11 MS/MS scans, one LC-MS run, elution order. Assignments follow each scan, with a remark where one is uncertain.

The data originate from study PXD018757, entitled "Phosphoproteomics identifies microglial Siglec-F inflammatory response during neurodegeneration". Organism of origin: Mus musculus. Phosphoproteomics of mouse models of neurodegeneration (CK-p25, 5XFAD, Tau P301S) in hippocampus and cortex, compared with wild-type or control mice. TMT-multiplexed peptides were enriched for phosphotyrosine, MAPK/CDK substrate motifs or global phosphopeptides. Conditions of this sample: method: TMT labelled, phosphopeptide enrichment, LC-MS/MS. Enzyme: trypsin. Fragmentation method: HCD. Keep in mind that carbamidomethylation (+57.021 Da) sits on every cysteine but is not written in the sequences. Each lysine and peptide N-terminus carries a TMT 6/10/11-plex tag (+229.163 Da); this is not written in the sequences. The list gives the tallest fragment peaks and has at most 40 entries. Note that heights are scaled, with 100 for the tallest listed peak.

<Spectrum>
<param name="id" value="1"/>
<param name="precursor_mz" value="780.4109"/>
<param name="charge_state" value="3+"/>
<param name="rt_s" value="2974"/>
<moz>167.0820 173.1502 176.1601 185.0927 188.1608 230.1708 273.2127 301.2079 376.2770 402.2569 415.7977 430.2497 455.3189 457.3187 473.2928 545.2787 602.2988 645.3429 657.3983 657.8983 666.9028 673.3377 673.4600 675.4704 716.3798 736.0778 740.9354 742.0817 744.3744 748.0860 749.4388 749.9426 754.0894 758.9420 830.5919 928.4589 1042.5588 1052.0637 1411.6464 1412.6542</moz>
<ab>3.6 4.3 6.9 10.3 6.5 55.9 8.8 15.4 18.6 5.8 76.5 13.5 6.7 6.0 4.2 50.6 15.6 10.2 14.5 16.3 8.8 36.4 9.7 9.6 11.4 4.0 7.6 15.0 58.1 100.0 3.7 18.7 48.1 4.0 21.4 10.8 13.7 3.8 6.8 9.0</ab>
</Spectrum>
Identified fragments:
y3++	415.7977
b6	744.3744
whole tag	230.1708
b3	545.2787
b5	673.3377
y3	830.5919
y1	376.2770
y8-H3PO4++ isotope	657.8983
b4	602.2988
b1	301.2079
y8-H3PO4++	657.3983
b2	430.2497
a6	716.3798
b8	928.4589
int. PS	185.0927
a5	645.3429
b13-H3PO4 isotope	1412.6542
a1	273.2127
b13-H3PO4	1411.6464
int. PK	455.3189
y4-H3PO4++	457.3187
a2	402.2569
y10-H3PO4++	749.4388
int. PS-H2O	167.0820
Leading candidate: AEDGAAPSPSSET[Phospho]PKK
Chance of being right: 90%
Mods: phosphorylation on T13
Bonds covered: 9 of 15
Source protein: Myristoylated alanine-rich C-kinase substrate (Marcks, P26645)
Neutral mass: 2338.211 Da

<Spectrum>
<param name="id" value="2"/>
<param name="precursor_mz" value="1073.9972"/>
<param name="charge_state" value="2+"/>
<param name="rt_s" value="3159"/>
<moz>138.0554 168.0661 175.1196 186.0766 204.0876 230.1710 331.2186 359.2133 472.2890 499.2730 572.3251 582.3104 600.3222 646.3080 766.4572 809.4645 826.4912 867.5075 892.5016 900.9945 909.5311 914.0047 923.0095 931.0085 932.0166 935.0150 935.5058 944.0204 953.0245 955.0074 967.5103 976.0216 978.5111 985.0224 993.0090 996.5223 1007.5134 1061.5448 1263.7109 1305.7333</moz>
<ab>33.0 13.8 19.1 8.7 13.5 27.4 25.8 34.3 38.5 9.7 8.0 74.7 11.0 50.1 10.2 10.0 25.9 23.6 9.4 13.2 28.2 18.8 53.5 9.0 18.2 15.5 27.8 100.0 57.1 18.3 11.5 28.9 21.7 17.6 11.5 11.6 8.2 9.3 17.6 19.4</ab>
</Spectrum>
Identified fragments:
b4-H3PO4	646.3080
y4	472.2890
b1	359.2133
y8-H3PO4	909.5311
whole tag	230.1710
y7	826.4912
a1	331.2186
y12-H3PO4	1305.7333
y1	175.1196
y7-NH3	809.4645
b3-CH4SO	499.2730
y8	1007.5134
Leading candidate: EM[Oxidation]GT[Phospho]PLADT[Phospho]PTRPVTR
Chance of being right: 90%
Mods: oxidation on M2, phosphorylation on T4 and phosphorylation on T9
Bonds covered: 5 of 15
Source protein: Dihydropyrimidinase-related protein 5 (Dpysl5, Q9EQF6)
Neutral mass: 2145.980 Da

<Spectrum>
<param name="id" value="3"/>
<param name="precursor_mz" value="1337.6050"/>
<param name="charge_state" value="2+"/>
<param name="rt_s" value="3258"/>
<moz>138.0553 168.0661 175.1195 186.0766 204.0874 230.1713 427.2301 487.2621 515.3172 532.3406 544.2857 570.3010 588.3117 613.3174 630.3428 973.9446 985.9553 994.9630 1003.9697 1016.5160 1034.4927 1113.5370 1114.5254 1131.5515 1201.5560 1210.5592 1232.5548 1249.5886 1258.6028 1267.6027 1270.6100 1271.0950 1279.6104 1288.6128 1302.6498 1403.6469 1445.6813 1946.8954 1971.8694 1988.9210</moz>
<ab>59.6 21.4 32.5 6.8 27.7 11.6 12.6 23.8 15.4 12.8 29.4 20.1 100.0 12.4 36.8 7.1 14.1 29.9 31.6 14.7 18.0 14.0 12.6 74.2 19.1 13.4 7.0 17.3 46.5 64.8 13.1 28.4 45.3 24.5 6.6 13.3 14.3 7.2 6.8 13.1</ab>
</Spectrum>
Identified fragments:
y5	588.3117
b8	1131.5515
b3	630.3428
y1	175.1195
b16-H3PO4++	994.9630
prec-H3PO4++	1288.6128
y4	487.2621
y5-H2O	570.3010
b20-H3PO4++	1201.5560
y9	1034.4927
b2	515.3172
b7	1016.5160
y13-H3PO4	1445.6813
b8-H2O	1113.5370
b16-H3PO4	1988.9210
b8-NH3	1114.5254
b3-NH3	613.3174
whole tag	230.1713
y18-H3PO4	1946.8954
y18-H3PO4++	973.9446
y11-H3PO4	1232.5548
b15	1971.8694
Leading candidate: ERDSGLEDGRES[Phospho]PSFDTPSQR
Chance of being right: 98%
Mods: phosphorylation on S12
Bonds covered: 9 of 20
Source protein: Sodium-driven chloride bicarbonate exchanger (Slc4a10, Q5DTL9)
Neutral mass: 2673.195 Da

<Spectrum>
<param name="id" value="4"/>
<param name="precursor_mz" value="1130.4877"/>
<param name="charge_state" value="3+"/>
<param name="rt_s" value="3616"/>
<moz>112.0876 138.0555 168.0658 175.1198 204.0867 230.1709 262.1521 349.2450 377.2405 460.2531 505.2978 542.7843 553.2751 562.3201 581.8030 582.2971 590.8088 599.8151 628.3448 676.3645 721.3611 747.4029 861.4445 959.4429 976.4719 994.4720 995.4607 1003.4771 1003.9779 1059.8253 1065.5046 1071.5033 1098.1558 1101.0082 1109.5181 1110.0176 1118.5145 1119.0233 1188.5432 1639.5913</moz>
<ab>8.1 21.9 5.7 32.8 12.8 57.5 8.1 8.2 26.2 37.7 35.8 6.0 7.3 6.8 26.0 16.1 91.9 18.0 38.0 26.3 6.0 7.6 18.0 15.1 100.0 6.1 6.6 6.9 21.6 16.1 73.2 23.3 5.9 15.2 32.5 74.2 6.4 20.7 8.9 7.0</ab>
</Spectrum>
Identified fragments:
b7	976.4719
y11-H3PO4++	590.8088
whole tag	230.1709
y6-H3PO4	628.3448
y4	460.2531
b2	505.2978
y1	175.1198
b4	676.3645
b1	377.2405
b6	861.4445
b7-NH3	959.4429
b9	1188.5432
a1	349.2450
imm(R-NH3)	112.0876
y2	262.1521
b5	747.4029
int. PPSRD	553.2751
b3	562.3201
Leading candidate: FQGNANDPDQNGNNTQS[Phospho]PPSRDVS[Phospho]PTSR
Chance of being right: 75%
Next best: FQGNANDPDQNGNNT[Phospho]QSPPSRDVS[Phospho]PTSR, probability 15%
Source protein: Cortactin-binding protein 2 (Cttnbp2, B9EJA2)
Neutral mass: 3388.441 Da

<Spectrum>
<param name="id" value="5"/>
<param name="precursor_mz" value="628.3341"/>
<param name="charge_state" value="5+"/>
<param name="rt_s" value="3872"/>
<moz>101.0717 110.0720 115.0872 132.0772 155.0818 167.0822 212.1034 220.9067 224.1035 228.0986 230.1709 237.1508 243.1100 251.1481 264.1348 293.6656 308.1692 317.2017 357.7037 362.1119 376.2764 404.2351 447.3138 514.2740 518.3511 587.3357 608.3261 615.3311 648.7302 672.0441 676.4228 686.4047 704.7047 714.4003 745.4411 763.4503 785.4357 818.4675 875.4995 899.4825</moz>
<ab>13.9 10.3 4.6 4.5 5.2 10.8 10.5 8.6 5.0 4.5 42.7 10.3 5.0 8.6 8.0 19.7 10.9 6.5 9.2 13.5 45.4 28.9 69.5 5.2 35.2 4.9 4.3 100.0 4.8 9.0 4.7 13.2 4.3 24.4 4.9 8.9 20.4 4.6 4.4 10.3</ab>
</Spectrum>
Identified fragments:
b4	615.3311
y2	447.3138
y1	376.2764
whole tag	230.1709
y3	518.3511
b2	404.2351
b5	714.4003
b6	785.4357
imm(Q)	101.0717
int. PPS[Phospho]	362.1119
a5	686.4047
int. PN	212.1034
b7	899.4825
y6	763.4503
b1	317.2017
int. PG	155.0818
int. NQ	243.1100
a4	587.3357
y6-H2O	745.4411
y5	676.4228
y13-NH3++	818.4675
y14++	875.4995
Leading candidate: SSPNVANQPPS[Phospho]PGGKGPYTSGTAAK
Chance of being right: 90%
Mods: phosphorylation on S11
Bonds covered: 12 of 24
Source protein: Afadin (Afdn, Q9QZQ1)
Neutral mass: 3136.634 Da

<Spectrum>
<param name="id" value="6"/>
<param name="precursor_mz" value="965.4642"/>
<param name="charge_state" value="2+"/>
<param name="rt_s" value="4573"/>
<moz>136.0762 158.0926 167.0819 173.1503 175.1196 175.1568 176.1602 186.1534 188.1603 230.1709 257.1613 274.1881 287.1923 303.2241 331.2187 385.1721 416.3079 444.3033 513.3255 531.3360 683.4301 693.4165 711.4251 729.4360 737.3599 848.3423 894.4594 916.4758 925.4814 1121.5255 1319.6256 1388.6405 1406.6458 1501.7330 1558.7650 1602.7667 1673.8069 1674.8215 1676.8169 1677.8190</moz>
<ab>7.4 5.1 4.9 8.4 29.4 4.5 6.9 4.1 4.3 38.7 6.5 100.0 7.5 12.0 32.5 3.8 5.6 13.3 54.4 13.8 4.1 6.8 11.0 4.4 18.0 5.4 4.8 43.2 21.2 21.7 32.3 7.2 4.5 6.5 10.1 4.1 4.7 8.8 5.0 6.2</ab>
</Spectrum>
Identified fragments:
y2	274.1881
b3-H2O	513.3255
prec-H3PO4++	916.4758
whole tag	230.1709
b1	331.2187
y1	175.1196
y10	1121.5255
y6	737.3599
b3	531.3360
b2	444.3033
a1	303.2241
b5-H3PO4	711.4251
b13-H3PO4	1558.7650
imm(Y)	136.0762
y13-H3PO4	1388.6405
y2-NH3	257.1613
y14-H3PO4	1501.7330
a2	416.3079
y1-NH3	158.0926
int. PSAE	385.1721
Leading candidate: TLSPT[Phospho]PSAEGYQDVR
Chance of being right: 75%
Next best: TLS[Phospho]PTPSAEGYQDVR, probability 15%; TLSPTPS[Phospho]AEGYQDVR, probability 5%
Source protein: Actin-binding LIM protein 1 (Ablim1, Q8K4G5)
Neutral mass: 1928.914 Da

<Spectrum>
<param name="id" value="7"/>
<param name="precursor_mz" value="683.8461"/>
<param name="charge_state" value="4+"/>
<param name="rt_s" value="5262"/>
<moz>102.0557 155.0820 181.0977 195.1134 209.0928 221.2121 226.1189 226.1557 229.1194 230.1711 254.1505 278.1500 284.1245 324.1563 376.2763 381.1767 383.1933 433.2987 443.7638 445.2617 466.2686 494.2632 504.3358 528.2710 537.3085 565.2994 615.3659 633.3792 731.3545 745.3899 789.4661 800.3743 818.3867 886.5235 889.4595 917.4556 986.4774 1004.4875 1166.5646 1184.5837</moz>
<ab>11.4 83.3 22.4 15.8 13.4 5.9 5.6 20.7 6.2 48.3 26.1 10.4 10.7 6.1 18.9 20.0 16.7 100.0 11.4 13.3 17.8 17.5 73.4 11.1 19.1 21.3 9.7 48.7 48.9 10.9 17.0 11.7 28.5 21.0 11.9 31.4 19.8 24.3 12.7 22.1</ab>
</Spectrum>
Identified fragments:
y2	433.2987
int. PG	155.0820
y3	504.3358
b6	731.3545
y4	633.3792
whole tag	230.1711
b8	917.4556
b7	818.3867
int. PGV	254.1505
b9	1004.4875
b11-H3PO4	1184.5837
int. PPEGLA	565.2994
y7	886.5235
int. PPEG	381.1767
b9-H2O	986.4774
y1	376.2763
int. PPEGL	494.2632
y6	789.4661
int. PGVE	383.1933
int. PP	195.1134
b2	445.2617
a8	889.4595
b7-H2O	800.3743
y7++	443.7638
imm(E)	102.0557
int. PEG	284.1245
y4-H2O	615.3659
int. VE	229.1194
int. PPE	324.1563
int. APG	226.1189
Leading candidate: SQGGGDSVSPT[Phospho]PPEGLAPGVEAGK
Chance of being right: 90%
Next best: SQGGGDSVS[Phospho]PTPPEGLAPGVEAGK, probability 10%
Mods: phosphorylation on T11
Bonds covered: 11 of 23
Source protein: Active breakpoint cluster region-related protein (Abr, Q5SSL4)
Neutral mass: 2731.355 Da

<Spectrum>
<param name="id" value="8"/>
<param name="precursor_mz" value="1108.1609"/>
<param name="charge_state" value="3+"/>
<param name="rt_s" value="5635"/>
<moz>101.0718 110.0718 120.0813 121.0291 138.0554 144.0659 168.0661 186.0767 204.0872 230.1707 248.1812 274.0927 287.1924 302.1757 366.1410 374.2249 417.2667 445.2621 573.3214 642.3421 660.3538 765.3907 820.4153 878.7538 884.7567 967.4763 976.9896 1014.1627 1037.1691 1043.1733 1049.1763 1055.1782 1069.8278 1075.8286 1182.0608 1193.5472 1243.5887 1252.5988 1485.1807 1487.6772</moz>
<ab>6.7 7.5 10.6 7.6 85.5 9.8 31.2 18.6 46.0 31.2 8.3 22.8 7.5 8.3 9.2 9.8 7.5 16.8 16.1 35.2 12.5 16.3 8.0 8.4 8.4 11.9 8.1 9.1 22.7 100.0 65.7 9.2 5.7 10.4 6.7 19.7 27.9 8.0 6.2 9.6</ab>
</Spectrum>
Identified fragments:
b5-H2O	642.3421
whole tag	230.1707
y11	1193.5472
b3	445.2621
y7	765.3907
b4	573.3214
b5	660.3538
imm(F)	120.0813
b2	374.2249
y14-H3PO4	1487.6772
b14-H3PO4++	820.4153
b1	287.1924
a3	417.2667
imm(Q)	101.0718
Leading candidate: GSAQSPQET[Phospho]GEISRPQS[Phospho]PESDRDIFGAS
Chance of being right: 40%
Next best: GSAQS[Phospho]PQETGEISRPQS[Phospho]PESDRDIFGAS, probability 35%; GSAQSPQETGEIS[Phospho]RPQS[Phospho]PESDRDIFGAS, probability 10%
Source protein: Voltage-gated delayed rectifier potassium channel KCNH1 (Kcnh1, Q60603)
Neutral mass: 3321.461 Da

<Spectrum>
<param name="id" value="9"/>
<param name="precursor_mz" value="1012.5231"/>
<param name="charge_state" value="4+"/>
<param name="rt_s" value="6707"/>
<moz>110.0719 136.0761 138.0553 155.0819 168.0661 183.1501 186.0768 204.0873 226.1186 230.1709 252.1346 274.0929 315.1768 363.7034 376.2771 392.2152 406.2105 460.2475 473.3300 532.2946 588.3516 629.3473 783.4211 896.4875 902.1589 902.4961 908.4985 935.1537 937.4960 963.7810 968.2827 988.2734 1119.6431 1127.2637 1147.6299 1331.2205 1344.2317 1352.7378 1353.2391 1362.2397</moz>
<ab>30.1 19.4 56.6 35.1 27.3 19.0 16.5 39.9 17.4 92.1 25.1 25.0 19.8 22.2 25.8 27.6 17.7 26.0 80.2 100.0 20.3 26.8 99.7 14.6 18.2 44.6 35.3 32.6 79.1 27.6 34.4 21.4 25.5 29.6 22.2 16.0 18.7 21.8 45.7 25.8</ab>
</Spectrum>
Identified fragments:
b4	532.2946
b7	783.4211
whole tag	230.1709
y2	473.3300
b9	937.4960
b5	629.3473
y1	376.2771
a11	1119.6431
int. GPP	252.1346
b11	1147.6299
int. PPGPG	406.2105
Leading candidate: STGGPPGPGPLPGPQGLS[Phospho]SSSGSRELLGAELRTS[Phospho]PK
Chance of being right: 10%
Next best: STGGPPGPGPLPGPQGLSSSSGS[Phospho]RELLGAELRTS[Phospho]PK, probability 10%; STGGPPGPGPLPGPQGLSS[Phospho]SSGSRELLGAELRTS[Phospho]PK, probability 10%; STGGPPGPGPLPGPQGLSSS[Phospho]SGSRELLGAELRTS[Phospho]PK, probability 10%
Neutral mass: 4046.063 Da

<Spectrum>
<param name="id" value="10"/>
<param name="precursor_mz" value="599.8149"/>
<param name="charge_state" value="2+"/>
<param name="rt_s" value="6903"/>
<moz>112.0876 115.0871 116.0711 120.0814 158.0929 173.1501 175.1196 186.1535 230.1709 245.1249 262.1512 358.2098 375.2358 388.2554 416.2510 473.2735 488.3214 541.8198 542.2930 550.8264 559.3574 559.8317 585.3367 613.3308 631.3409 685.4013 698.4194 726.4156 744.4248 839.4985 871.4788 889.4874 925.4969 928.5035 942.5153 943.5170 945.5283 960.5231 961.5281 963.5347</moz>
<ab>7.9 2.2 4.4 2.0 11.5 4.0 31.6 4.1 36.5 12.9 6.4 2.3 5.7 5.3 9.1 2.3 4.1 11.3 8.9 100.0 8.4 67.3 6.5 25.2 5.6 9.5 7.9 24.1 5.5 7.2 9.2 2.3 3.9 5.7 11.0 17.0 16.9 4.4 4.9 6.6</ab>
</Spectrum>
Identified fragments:
prec-H3PO4++	550.8264
whole tag	230.1709
y1	175.1196
b4-H3PO4	613.3308
b5-H3PO4	726.4156
y2-NH3	245.1249
y1-NH3	158.0929
y7-H3PO4	685.4013
b1	416.2510
b3-H3PO4	542.2930
y5	559.3574
imm(R-NH3)	112.0876
b6-H3PO4	839.4985
y2	262.1512
y3	375.2358
a1	388.2554
y4	488.3214
b2	473.2735
y3-NH3	358.2098
Leading candidate: WGS[Phospho]ALLSR
Chance of being right: 99%
Mods: phosphorylation on S3
Bonds covered: 7 of 7
Source protein: PEX5-related protein (Pex5l, Q8C437)
Neutral mass: 1197.615 Da

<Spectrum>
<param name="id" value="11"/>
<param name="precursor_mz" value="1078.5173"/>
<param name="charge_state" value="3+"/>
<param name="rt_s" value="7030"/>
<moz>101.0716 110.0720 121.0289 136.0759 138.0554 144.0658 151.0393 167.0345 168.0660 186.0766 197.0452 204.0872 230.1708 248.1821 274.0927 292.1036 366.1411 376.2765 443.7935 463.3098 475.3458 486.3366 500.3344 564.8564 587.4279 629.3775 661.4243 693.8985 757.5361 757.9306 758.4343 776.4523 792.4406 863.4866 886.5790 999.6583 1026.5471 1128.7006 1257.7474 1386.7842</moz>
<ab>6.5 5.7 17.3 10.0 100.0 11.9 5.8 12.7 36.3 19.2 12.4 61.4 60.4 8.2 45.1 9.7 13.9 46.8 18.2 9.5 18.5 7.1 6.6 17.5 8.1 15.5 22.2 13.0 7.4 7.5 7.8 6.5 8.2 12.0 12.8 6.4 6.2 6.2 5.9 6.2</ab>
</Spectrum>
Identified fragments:
whole tag	230.1708
y1	376.2765
y3	661.4243
y2	475.3458
b4++	443.7935
b6++	564.8564
b7++	629.3775
b8++	693.8985
b4	886.5790
y5	863.4866
imm(Y)	136.0759
b10-H3PO4++	792.4406
b1	587.4279
y4-H2O	758.4343
b9++	757.9306
b3	757.5361
b5++	500.3344
y4	776.4523
imm(Q)	101.0716
b5	999.6583
y6	1026.5471
b6	1128.7006
b8	1386.7842
b7	1257.7474
Leading candidate: KVAELEEEQS[Phospho]QGSS[Phospho]SYSDWVK
Chance of being right: 30%
Next best: KVAELEEEQS[Phospho]QGSSS[Phospho]YSDWVK, probability 30%; KVAELEEEQS[Phospho]QGS[Phospho]SSYSDWVK, probability 25%
Source protein: Microtubule-associated protein 1A (Map1a, Q9QYR6)
Neutral mass: 3232.530 Da